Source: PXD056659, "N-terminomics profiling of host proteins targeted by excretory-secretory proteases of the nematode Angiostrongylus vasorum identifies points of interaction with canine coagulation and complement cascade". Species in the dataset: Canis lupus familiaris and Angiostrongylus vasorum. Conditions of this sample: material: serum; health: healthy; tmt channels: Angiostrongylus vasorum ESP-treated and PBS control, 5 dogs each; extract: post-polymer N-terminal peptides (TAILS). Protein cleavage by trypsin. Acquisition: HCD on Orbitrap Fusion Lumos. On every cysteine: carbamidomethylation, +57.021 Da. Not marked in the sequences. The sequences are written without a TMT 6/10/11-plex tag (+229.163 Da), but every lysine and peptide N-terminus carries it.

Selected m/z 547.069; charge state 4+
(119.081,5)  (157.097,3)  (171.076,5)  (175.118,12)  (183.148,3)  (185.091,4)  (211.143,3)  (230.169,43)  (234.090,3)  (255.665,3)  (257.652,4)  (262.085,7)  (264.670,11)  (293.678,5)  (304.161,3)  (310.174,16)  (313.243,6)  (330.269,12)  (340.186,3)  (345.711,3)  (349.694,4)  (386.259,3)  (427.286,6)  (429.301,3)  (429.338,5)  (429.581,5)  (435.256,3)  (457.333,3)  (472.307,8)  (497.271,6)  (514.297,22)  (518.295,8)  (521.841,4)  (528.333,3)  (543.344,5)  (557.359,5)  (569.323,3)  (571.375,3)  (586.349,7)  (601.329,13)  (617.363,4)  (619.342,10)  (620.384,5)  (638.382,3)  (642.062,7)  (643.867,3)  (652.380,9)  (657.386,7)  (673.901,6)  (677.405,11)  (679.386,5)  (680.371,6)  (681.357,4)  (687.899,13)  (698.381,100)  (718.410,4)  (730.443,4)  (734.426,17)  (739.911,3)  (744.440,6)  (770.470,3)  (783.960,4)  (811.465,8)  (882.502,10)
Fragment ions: no ion series assigned
What it could be: unassigned
Measured neutral mass: 2184.247 Da